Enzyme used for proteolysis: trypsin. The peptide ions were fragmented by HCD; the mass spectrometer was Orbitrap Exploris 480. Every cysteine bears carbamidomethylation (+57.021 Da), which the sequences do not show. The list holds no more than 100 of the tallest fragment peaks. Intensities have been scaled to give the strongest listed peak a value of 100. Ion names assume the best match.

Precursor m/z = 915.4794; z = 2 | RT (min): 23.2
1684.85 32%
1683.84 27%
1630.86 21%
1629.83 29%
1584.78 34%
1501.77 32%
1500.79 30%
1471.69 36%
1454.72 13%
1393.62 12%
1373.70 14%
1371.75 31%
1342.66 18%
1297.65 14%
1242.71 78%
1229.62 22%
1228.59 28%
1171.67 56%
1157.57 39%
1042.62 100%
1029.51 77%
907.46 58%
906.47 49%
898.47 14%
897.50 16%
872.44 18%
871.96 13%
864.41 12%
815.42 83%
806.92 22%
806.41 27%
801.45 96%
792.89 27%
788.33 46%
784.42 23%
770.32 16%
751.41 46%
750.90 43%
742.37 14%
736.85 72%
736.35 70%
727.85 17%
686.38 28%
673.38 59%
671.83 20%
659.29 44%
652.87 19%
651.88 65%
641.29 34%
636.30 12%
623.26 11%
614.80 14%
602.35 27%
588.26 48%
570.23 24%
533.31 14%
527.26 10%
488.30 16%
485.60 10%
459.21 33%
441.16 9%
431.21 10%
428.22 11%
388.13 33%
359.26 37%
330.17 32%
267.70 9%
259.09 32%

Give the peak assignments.
359.26 is y3 | 488.30 is y4 | 602.35 is y5 | 673.38 is y6 | 801.45 is y7 | 1042.62 is y9 | 1171.67 is y10 | 1242.71 is y11 | 1371.75 is y12 | 686.38 is y12++ | 1500.79 is y13 | 750.90 is y13++ | 1629.83 is y14 | 815.42 is y14++ | 871.96 is y15++ | 330.17 is b3 | 459.21 is b4 | 588.26 is b5 | 659.29 is b6 | 788.33 is b7 | 1029.51 is b9 | 1157.57 is b10 | 1228.59 is b11 | 614.80 is b11++ | 1342.66 is b12 | 671.83 is b12++ | 1471.69 is b13 | 736.35 is b13++ | 1584.78 is b14 | 792.89 is b14++ | 1683.84 is b15 | 784.42 is y7-NH3 | 897.50 is y8-NH3 | 806.41 is y14-H2O++ | 570.23 is b5-H2O | 641.29 is b6-H2O | 770.32 is b7-H2O | 727.85 is b13-NH3++ | 431.21 is a4 | 906.47 is precursor-H2O++ | 259.09 is internal EE | 388.13 is internal EEE | 428.22 is internal ANEL | 736.85 is b13++ iso1 | 1684.85 is b15 iso1

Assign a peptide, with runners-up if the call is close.
SIEEEAEKIQANELVK, probability 0.99

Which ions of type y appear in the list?
y3, y4, y5, y6, y7, y9, y10, y11, y12, y13, y14 and y15.

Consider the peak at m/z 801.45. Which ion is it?
Assignment for m/z 801.45: y7, i.e. the last 7 residues (QANELVK), charge 1+.

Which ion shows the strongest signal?
It is y9 at m/z 1042.62: the last 9 residues (KIQANELVK), charge 1+.

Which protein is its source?
PspA/IM30 family protein (MXAN_5703, Q1D0I2), residues 197 to 212.